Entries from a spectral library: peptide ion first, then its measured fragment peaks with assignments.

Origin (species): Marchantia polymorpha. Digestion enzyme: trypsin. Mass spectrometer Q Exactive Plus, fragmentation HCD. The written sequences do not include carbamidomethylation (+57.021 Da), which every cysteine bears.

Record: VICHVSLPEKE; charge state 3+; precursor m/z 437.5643
102.055 , 0.11 (imm E);
110.071 , 0.20 (imm H);
120.081 , 0.22;
129.066 , 0.16;
129.102 , 1.00;
130.050 , 0.05 (y1-H2O);
130.086 , 0.06;
131.118 , 0.07;
133.043 , 0.05 (imm C(cam));
136.076 , 0.07;
147.113 , 0.10;
148.060 , 0.10 (y1);
175.119 , 0.17;
185.164 , 0.68 (a2);
199.107 , 0.08 (internal PE-CO);
201.123 , 0.05 (internal SL);
212.102 , 0.05;
213.160 , 0.11 (b2);
227.102 , 0.20 (internal PE);
232.140 , 0.11;
237.133 , 0.08 (internal HV);
240.098 , 0.10;
240.134 , 0.17;
251.629 , 0.15 (y4^2);
259.128 , 0.06 (y2-NH3);
274.122 , 0.05 (internal IC);
276.155 , 0.45 (y2);
281.069 , 0.06;
298.096 , 0.36 (internal CH);
322.186 , 0.21;
337.186 , 0.05 (internal PEK-H2O);
355.197 , 0.22 (internal PEK);
387.684 , 0.07;
397.165 , 0.21 (internal CHV);
405.200 , 0.07 (y3);
411.180 , 0.15 (internal ICH);
419.238 , 0.05;
466.178 , 0.08;
469.220 , 0.07;
469.748 , 0.11 (y8^2);
482.253 , 0.06 (a4);
484.184 , 0.09;
494.271 , 0.04;
502.250 , 0.60 (y4);
510.248 , 0.17 (b4);
540.762 , 0.07 (y9-H2O^2);
549.766 , 0.22 (y9^2);
552.292 , 0.13;
579.271 , 0.21;
597.281 , 0.19;
606.308 , 0.13 (y10^2);
609.317 , 0.05 (b5);
615.336 , 0.07 (y5);
616.292 , 0.15;
658.365 , 0.05;
663.341 , 0.05;
678.341 , 0.07 (b6-H2O);
692.352 , 0.07;
696.350 , 0.10 (b6);
702.365 , 0.16 (y6);
710.370 , 0.07;
801.434 , 0.11 (y7);
823.374 , 0.08;
938.491 , 0.09 (y8)
Assignment confidence: 99%

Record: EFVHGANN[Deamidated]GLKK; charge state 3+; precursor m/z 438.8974
101.071 , 0.09;
101.107 , 0.05 (imm K);
102.055 , 0.20 (a1);
110.071 , 0.44 (imm H);
120.081 , 0.50 (imm F);
129.102 , 1.00 (y1-H2O);
130.049 , 0.05;
130.086 , 0.28 (y1-NH3);
136.076 , 0.11;
147.113 , 0.29 (y1);
155.081 , 0.05;
158.093 , 0.07;
159.091 , 0.22;
173.091 , 0.06;
175.119 , 0.30;
176.107 , 0.17;
187.071 , 0.07;
199.108 , 0.07;
221.128 , 0.19;
223.160 , 0.12 (y4^2);
226.118 , 0.05;
227.102 , 0.10;
229.130 , 0.06;
231.113 , 0.16;
237.135 , 0.06;
246.155 , 0.12;
249.123 , 0.17 (a2);
249.157 , 0.07;
275.207 , 0.08 (y2);
280.673 , 0.11 (y5^2);
292.140 , 0.11;
298.152 , 0.09;
333.192 , 0.13;
347.204 , 0.44;
356.137 , 0.15;
400.230 , 0.07;
413.167 , 0.05;
415.152 , 0.06;
418.240 , 0.55;
429.246 , 0.05;
429.707 , 0.20;
432.218 , 0.08;
432.894 , 0.06 (precursor-H2O^3);
445.313 , 0.18 (y4);
467.240 , 0.05;
470.254 , 0.13 (y9^2);
495.240 , 0.11 (b4-H2O);
526.223 , 0.07;
531.325 , 0.13;
540.273 , 0.05;
552.256 , 0.19 (b5-H2O);
560.340 , 0.13 (y5);
623.293 , 0.17 (b6-H2O);
627.308 , 0.25;
632.316 , 0.14;
728.353 , 0.10;
729.345 , 0.09;
730.328 , 0.07;
738.329 , 0.07;
747.340 , 0.33;
768.296 , 0.12;
782.273 , 0.06;
784.292 , 0.09;
802.445 , 0.06 (y8)
Assignment confidence: 99%

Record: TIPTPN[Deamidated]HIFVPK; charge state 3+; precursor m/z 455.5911
101.071 , 0.14;
102.055 , 0.04;
110.072 , 0.05 (imm H);
115.086 , 0.03;
120.081 , 0.11 (imm F);
128.082 , 0.19;
129.102 , 0.13 (y1-H2O);
130.086 , 0.05 (y1-NH3);
136.075 , 0.07;
142.122 , 0.04;
143.117 , 0.06;
147.112 , 0.08 (y1);
171.112 , 0.30 (internal PT-CO);
175.118 , 0.07;
181.096 , 0.03 (internal PT-H2O);
183.149 , 0.05 (internal IP-CO);
185.164 , 0.04;
187.126 , 0.04;
187.144 , 1.00 (a2);
199.107 , 0.20 (internal PT);
199.180 , 0.24;
201.123 , 0.03;
211.144 , 0.05 (internal IP);
215.138 , 0.16 (b2);
222.123 , 0.06;
226.154 , 0.06 (y2-H2O);
227.175 , 0.22;
232.139 , 0.08;
233.131 , 0.04;
244.165 , 0.32 (y2);
250.117 , 0.12;
272.171 , 0.22;
274.626 , 0.04;
332.135 , 0.03;
345.223 , 0.03;
349.185 , 0.04;
350.145 , 0.03 (internal PN[Deamidated]H);
370.727 , 0.03 (y6^2);
384.213 , 0.05 (y10^3);
428.238 , 0.05 (y7^2);
448.213 , 0.04;
458.234 , 0.03;
467.756 , 0.09;
476.766 , 0.31 (y8^2);
490.297 , 0.03 (y4);
497.283 , 0.03 (internal HIFV);
527.294 , 0.04 (y9^2);
532.278 , 0.04;
561.299 , 0.09 (b10^2);
571.314 , 0.05;
576.292 , 0.11;
603.378 , 0.03 (y5);
625.824 , 0.05;
649.386 , 0.04;
660.362 , 0.04;
681.369 , 0.03;
684.376 , 0.03;
691.345 , 0.03;
699.339 , 0.06;
709.364 , 0.15 (internal PN[Deamidated]HIFV);
740.441 , 0.05 (y6);
812.423 , 0.03;
855.466 , 0.05 (y7);
952.521 , 0.13 (y8)
Assignment confidence: 99%

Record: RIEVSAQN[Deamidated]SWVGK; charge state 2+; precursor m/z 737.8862
101.071 , 0.05 (imm Q);
101.108 , 0.05 (imm K);
104.071 , 0.05;
110.071 , 0.06;
118.445 , 0.04;
118.725 , 0.04;
125.799 , 0.04;
129.102 , 0.45 (y1-H2O);
130.065 , 0.23;
130.086 , 0.15 (y1-NH3);
141.055 , 0.05;
147.113 , 0.32 (y1);
152.816 , 0.04;
159.091 , 0.64 (imm W);
175.119 , 0.11;
185.165 , 0.06;
186.123 , 0.21 (y2-H2O);
187.108 , 0.05 (y2-NH3);
195.088 , 0.10;
204.134 , 1.00 (y2);
218.150 , 0.05;
225.097 , 0.32;
258.161 , 0.07;
266.704 , 0.06;
299.270 , 0.04;
303.202 , 0.35 (y3);
311.660 , 0.05;
322.388 , 0.05;
347.829 , 0.06;
359.567 , 0.05;
372.166 , 0.08;
389.143 , 0.05 (internal N[Deamidated]SW);
399.234 , 0.11 (b3);
489.280 , 0.11 (y4);
498.306 , 0.06 (b4);
576.310 , 0.32 (y5);
577.306 , 0.05;
577.782 , 0.07 (b10-H2O^2);
682.391 , 0.05;
682.888 , 0.07;
691.340 , 0.12 (y6);
695.334 , 0.06;
728.878 , 0.12 (precursor-H2O^2);
729.371 , 0.20 (precursor-NH3^2);
784.431 , 0.32 (b7);
899.455 , 0.59 (b8);
968.474 , 0.16 (b9-H2O);
977.467 , 0.10 (y9);
986.492 , 0.38 (b9);
1069.312 , 0.06;
1142.553 , 0.07;
1144.562 , 0.10;
1172.560 , 0.36 (b10);
1243.632 , 0.16;
1252.586 , 0.10;
1271.639 , 0.28 (b11);
1272.622 , 0.17;
1328.646 , 0.12 (b12);
1346.645 , 0.10;
1350.494 , 0.05
Assignment confidence: 99%